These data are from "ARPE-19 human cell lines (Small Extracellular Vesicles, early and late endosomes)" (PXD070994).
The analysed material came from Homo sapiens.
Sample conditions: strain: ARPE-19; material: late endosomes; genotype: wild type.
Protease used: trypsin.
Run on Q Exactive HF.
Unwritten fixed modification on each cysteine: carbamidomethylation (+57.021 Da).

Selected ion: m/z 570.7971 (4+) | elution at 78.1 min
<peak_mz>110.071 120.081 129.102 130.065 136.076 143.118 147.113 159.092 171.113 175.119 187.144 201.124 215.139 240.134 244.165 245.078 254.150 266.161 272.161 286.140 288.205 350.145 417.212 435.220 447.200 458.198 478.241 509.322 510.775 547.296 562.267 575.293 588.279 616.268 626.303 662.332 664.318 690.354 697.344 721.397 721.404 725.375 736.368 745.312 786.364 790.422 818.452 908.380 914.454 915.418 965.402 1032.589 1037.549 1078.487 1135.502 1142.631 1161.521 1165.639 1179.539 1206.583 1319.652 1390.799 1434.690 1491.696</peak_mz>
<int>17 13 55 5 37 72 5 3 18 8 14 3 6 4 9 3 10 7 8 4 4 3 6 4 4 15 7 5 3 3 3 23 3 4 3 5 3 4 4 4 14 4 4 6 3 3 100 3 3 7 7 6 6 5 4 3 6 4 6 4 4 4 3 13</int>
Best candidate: AVDEKGWEYGITIPPDHKPK (0.99)
Modifications: none
Elemental formula: C105H158N26O31
Mass error: +0.3 ppm
Share of listed intensity explained: 70%
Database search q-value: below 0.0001
Precursor neutral mass: 2279.159 Da
Identified fragments: 110.07: imm(H) | 129.10: y(1)-H2O | 136.08: imm(Y) | 143.12: a(2) | 147.11: y(1) | 159.09: imm(W) | 171.11: b(2) | 187.14: internal IT-CO | 215.14: internal IT | 244.17: y(2) | 245.08: internal DE | 254.15: internal GIT-H2O | 266.16: internal HK | 272.16: internal GIT | 286.14: b(3) | 350.15: internal PDH | 435.22: internal YGIT | 447.20: internal PPDH | 478.24: internal PDHK | 509.32: y(4) | 575.29: internal PPDHK | 721.40: y(6) | 818.45: y(7) | 915.42: b(8) | 1032.59: y(9) | 1078.49: b(9) | 1135.50: b(10)